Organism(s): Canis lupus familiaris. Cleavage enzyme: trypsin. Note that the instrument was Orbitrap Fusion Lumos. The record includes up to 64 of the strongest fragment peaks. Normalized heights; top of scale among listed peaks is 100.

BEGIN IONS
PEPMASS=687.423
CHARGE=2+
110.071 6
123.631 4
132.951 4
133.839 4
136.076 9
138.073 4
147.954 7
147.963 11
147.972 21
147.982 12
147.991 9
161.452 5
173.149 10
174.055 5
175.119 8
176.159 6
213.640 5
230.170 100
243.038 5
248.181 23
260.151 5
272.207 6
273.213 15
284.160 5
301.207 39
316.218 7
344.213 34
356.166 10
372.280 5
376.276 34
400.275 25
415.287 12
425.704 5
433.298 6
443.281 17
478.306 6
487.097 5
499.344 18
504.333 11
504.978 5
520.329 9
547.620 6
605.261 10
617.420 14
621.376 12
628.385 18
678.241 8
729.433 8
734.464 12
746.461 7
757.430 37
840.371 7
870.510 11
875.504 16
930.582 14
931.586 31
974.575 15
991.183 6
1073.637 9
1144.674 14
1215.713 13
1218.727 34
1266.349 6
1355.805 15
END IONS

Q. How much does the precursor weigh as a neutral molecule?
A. 1372.831 Da, the result of (m/z minus 1.00728) times 2.

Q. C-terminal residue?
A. Lysine (K).

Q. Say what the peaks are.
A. 230.17 tag ion, 273.21 a1, 301.21 b1, 372.28 a2, 376.28 y1, 400.28 b2, 499.34 b3, 504.33 y2, 617.42 y3, 628.39 b4, 729.43 y4-NH3, 746.46 y4, 757.43 b5, 870.51 b6, 875.50 y5, 974.58 y6, 1073.64 y7

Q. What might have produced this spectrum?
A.
- (tmt)-AVVEEIQK(tmt) (99%)

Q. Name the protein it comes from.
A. FYVE, RhoGEF and PH domain containing 4 (FGD4, A0A8I3P4Q2), residues 500 to 507; it is shared, with other genes numbering 1.